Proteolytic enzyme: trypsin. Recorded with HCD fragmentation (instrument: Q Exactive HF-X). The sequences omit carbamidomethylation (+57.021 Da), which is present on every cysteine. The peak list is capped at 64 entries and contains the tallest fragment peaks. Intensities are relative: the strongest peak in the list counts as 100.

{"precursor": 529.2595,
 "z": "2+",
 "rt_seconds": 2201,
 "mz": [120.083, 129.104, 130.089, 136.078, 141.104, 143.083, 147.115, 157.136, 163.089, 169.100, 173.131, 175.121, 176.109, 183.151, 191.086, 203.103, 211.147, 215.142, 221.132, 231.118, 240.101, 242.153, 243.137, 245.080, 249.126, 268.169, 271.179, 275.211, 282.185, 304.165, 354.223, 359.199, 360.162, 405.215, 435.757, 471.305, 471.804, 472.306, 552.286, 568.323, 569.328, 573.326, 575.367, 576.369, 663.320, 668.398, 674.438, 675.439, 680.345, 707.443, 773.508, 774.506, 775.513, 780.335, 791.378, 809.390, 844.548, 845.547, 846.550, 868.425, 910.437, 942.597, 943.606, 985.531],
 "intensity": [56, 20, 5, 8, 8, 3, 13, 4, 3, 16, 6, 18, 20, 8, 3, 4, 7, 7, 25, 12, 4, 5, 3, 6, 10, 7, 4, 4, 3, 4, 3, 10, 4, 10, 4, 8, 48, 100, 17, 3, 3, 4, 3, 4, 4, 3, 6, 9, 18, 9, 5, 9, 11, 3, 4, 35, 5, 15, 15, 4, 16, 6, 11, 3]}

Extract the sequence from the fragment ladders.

The precursor appears at m/z 529.2595 with charge 2+; its neutral mass is 1056.504 Da.

The y ions, taken from the C-terminus, build up from water plus a proton (19.018):
y1 175.121: +156.103 = R
y2 304.165: +129.044 = E
y3 405.215: +101.050 = T
y4 552.286: +147.071 = F
y5 680.345: +128.059 = Q
y6 809.390: +129.045 = E
y7 910.437: +101.047 = T
From the end of the y ladder to the whole peptide (MH+): 147.07 = F

The peptide matched here is FTEQFTER; its mass is calculated as 1056.488 Da.

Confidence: firm
Annotation: 120.083 Imm-F; 809.390 y6; 221.132 a2; 175.121 y1; 680.345 y5; 552.286 y4; 910.437 y7; 231.118 b2-H2O; 249.126 b2; 405.215 y3; 791.378 y6-H2O; 360.162 b3-H2O; 663.320 y5-NH3; 304.165 y2